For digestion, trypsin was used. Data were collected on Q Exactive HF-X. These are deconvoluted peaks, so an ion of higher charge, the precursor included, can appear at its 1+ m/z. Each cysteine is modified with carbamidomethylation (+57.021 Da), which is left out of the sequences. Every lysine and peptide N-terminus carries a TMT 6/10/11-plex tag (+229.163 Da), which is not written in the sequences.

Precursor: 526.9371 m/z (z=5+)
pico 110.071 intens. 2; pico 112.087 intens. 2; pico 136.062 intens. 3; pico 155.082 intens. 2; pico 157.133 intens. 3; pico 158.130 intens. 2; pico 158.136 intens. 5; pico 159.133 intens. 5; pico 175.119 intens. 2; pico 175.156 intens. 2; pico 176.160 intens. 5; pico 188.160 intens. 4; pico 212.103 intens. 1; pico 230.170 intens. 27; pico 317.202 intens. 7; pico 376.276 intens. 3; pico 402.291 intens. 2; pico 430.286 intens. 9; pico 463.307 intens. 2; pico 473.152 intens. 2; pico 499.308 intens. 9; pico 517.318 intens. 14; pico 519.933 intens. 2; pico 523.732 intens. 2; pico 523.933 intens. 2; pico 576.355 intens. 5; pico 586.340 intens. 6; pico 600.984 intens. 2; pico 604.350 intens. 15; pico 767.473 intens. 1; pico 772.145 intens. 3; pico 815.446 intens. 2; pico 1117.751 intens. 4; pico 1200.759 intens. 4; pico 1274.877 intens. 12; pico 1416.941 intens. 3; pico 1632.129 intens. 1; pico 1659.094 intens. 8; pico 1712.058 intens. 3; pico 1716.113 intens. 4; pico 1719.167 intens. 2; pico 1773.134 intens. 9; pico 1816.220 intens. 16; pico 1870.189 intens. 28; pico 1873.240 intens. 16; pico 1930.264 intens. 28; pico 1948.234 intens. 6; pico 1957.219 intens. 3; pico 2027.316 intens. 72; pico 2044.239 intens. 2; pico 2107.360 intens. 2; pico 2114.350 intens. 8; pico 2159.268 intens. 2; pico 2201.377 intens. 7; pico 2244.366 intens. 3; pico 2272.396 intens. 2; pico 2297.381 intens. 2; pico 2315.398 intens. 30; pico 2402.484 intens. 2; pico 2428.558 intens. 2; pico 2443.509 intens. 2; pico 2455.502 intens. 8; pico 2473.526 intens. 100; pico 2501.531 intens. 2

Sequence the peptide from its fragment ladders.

Precursor at m/z 526.9371 and 5+, hence neutral mass 2629.649 Da.

y series, read from the C-terminus, beginning at water plus a proton (19.018):
y1 376.276: +357.258 = K(+229.16)
y2 463.307: +87.031 = S
y? 1274.877: +811.570 = a gap (residues unknown)
y? 1632.129: +357.252 = K(+229.16)
y? 1719.167: +87.038 = S
y? 1816.220: +97.053 = P
y? 1873.240: +57.020 = G
y? 1930.264: +57.024 = G
y? 2027.316: +97.052 = P
y? 2114.350: +87.034 = S
y? 2201.377: +87.027 = S
Gap between the last y ion and the whole peptide (MH+): 429.28 = tentatively L/I + S, or T + V, after taking off the terminal +229.16, order unknown

From a start of one proton (1.007), the b ions read from the N-terminal end:
b1 317.202: +316.195 = S with the terminal +229.16
b2 430.286: +113.084 = L/I
b3 517.318: +87.032 = S
b4 604.350: +87.032 = S
b? 815.446: +211.096 = tentatively N + P, order unknown

That gives SLSSPGGPSK(811.570 Da)SK; these steps do not settle the rest. L = Leu or Ile.

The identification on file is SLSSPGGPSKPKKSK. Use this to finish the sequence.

811.570 Da is PK[+229.1629]K[+229.1629], whose residues add up to 811.569.
Total: 2629.651 Da calculated, 2629.649 Da from the precursor.

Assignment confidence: 0.99
Marked peaks: 155.082 is internal PG | 212.103 is internal PGG | 230.170 is intact tag | 317.202 is b1 | 376.276 is y1 | 402.291 is a2 | 430.286 is b2 | 463.307 is y2 | 499.308 is b3-18 | 517.318 is b3 | 576.355 is a4 | 586.340 is b4-18 | 604.350 is b4 | 815.446 is b7 | 1274.877 is y5 | 1632.129 is y6 | 1719.167 is y7 | 1816.220 is y8 | 1873.240 is y9 | 1930.264 is y10 | 2027.316 is y11 | 2114.350 is y12 | 2201.377 is y13